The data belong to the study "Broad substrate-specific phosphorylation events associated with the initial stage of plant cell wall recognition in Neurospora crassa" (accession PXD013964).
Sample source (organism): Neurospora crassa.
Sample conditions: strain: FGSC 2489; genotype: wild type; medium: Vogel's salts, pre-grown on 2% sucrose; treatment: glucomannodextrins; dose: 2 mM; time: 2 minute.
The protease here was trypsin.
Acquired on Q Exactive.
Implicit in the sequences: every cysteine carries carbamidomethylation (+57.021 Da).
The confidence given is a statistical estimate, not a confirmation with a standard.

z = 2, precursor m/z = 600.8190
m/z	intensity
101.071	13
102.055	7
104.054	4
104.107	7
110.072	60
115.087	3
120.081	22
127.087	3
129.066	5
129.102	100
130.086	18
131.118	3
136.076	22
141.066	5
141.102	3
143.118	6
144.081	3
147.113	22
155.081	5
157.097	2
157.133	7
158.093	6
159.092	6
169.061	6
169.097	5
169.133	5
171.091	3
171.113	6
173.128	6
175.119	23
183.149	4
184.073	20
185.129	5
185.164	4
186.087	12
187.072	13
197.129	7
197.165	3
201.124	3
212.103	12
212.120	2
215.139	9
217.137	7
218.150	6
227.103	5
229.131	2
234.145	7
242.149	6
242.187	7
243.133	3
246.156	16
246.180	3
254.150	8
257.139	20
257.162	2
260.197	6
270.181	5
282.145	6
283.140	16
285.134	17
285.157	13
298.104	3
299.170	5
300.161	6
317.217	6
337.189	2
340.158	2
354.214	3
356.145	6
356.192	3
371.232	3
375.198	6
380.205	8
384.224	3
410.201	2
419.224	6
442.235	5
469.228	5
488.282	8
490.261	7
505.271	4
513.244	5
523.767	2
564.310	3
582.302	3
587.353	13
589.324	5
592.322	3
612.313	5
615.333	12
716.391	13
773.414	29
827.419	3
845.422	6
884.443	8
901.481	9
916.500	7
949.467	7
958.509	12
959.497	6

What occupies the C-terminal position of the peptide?
It is lysine (K).

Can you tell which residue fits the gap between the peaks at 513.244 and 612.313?
Observed difference: 99.069. Matching residue: valine (V). Residue mass: 99.068.

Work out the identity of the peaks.
101.071 is immonium Q | 110.072 is immonium H | 120.081 is immonium F | 129.102 is y1-18 | 130.086 is y1-17 | 147.113 is y1 | 234.145 is y2 | 257.139 is a2 | 270.181 is internal VVA | 285.134 is b2 | 356.192 is b6(2+) | 380.205 is b3-18 | 419.224 is y4 | 490.261 is y5 | 513.244 is b4 | 589.324 is y6 | 612.313 is b5 | 916.500 is y9

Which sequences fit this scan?
HFLDVVAGQSK
ID confidence: 0.99
Could also be: nothing close

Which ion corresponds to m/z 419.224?
What appears at m/z 419.224 is y4, namely the last 4 residues (GQSK), charge 1+.